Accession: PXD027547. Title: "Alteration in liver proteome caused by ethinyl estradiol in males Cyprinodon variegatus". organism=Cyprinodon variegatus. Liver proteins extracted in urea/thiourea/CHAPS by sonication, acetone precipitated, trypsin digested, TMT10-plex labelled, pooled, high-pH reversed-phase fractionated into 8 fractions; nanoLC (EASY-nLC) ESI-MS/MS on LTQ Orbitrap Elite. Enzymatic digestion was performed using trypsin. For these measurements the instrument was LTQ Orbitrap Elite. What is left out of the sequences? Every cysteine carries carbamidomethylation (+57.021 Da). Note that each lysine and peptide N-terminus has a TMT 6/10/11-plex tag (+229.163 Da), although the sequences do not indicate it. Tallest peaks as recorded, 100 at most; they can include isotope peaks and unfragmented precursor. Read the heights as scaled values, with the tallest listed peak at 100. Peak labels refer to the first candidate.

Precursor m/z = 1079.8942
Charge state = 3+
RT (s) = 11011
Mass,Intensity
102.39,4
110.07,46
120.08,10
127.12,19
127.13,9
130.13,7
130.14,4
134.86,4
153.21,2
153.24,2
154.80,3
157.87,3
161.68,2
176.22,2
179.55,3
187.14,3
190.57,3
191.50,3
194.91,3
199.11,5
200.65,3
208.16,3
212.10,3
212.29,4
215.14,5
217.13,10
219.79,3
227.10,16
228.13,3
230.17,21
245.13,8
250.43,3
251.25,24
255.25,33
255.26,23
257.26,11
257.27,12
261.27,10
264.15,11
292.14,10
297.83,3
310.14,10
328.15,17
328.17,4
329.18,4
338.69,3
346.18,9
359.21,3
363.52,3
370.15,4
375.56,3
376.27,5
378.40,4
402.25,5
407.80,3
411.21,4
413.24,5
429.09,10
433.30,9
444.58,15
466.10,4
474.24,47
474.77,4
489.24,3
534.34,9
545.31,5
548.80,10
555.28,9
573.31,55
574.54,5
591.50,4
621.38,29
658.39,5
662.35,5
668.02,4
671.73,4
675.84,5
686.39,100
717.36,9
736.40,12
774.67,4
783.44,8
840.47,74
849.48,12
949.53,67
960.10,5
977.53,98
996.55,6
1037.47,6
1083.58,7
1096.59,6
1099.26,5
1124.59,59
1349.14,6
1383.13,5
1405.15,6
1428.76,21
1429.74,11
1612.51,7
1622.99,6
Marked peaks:
| m/z | ion |
|---|---|
| 686.39 | b4 |
| 977.53 | b7 |
| 840.47 | b6 |
| 949.53 | a7 |
| 1124.59 | b8 |
| 573.31 | b3 |
| 474.24 | b2 |
| 110.07 | imm(H) |
| 621.38 | y4 |
| 230.17 | whole tag |
| 1428.76 | y11 |
| 127.12 | reporter |
| 328.15 | internal PET |
| 227.10 | internal PE |
| 736.40 | y5 |
| 849.48 | y6 |
| 217.13 | internal FP-CO |
| 292.14 | internal PGH |
| 120.08 | imm(F) |
| 310.14 | internal PET-H2O |
| 127.13 | reporter |
| 433.30 | y2 |
| 555.28 | internal PETIN |
| 717.36 | b11-H2O^2 |
| 534.34 | y3 |
| 346.18 | internal PFT |
| 783.44 | b5 |
| 245.13 | internal FP |
| 1083.58 | y8 |
| 130.13 | reporter |
| 996.55 | y7 |
| 1096.59 | a8 |
| 215.14 | internal TI |
| 376.27 | y1 |
| 545.31 | a3 |
| 658.39 | a4 |
| 675.84 | b10^2 |
| 199.11 | internal PE-CO |
| 130.14 | reporter |
| 328.17 | internal PFT-H2O |
| 329.18 | internal TIN |
| 228.13 | internal IN |
| 187.14 | internal TI-CO |
| 359.21 | b1 |
Peptide: EDVLPGHFPETINMPFTSFLDSTGK
Confidence: 99%
Modified residues: only the fixed ones; Molecular formula: C142[13C]8H227N31[15N]2O44S; Calculated monoisotopic mass: 3236.6469 Da; Bonds covered: 18 of 24; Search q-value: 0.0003; Source protein: Sulfurtransferase (A0A3Q2FFJ3); Position in protein: 196-220; Taxon: Cyprinodon variegatus; Residues whose order the peaks leave open: P9-E10, T11-M14, P15-T17